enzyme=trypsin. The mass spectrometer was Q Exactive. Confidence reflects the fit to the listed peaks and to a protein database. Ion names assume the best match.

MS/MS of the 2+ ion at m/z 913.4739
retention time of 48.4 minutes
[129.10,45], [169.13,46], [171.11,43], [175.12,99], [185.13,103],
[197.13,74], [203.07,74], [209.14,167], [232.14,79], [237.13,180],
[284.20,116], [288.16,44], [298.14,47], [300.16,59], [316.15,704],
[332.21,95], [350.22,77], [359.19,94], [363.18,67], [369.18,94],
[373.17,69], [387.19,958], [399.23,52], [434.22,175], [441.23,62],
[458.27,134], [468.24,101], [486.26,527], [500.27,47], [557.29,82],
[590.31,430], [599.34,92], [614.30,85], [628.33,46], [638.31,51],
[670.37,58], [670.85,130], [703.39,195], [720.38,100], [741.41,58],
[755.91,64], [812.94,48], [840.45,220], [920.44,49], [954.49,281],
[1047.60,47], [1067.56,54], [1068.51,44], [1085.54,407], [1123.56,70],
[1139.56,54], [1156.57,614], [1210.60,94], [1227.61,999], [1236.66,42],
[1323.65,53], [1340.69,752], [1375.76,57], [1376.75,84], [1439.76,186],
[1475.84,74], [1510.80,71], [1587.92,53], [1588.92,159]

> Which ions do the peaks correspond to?
171.11 [int AV]; 175.12 [y1]; 185.13 [int LA]; 203.07 [b2]; 232.14 [y2]; 284.20 [int LAV]; 288.16 [a3]; 298.14 [b3-H2O]; 300.16 [int DLA]; 316.15 [b3]; 359.19 [a4]; 363.18 [y3]; 369.18 [b4-H2O]; 387.19 [b4]; 399.23 [int DLAV]; 434.22 [y4]; 468.24 [b5-H2O]; 486.26 [b5]; 590.31 [y6]; 599.34 [b6]; 614.30 [y12++]; 670.37 [b7]; 670.85 [y13++]; 703.39 [y7]; 720.38 [y14++]; 741.41 [b8]; 755.91 [y15++]; 840.45 [y8]; 954.49 [y9]; 1068.51 [y10-NH3]; 1085.54 [y10]; 1123.56 [b11]; 1139.56 [y11-NH3]; 1156.57 [y11]; 1227.61 [y12]; 1323.65 [y13-NH3]; 1340.69 [y13]; 1439.76 [y14]; 1510.80 [y15]

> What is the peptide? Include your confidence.
1) SDLAVIAAMNHIGVAMGR, near certain

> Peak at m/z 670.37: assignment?
The ion observed at m/z 670.37 is b7. It represents the first 7 residues (SDLAVIA), charge 1+.

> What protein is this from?
DNA-binding transcriptional regulator DsdC (dsdC, A0A2T9Q3C8), residues 238 to 255 (not unique: other genes encoding it, 1).

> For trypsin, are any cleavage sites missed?
The peptide contains none.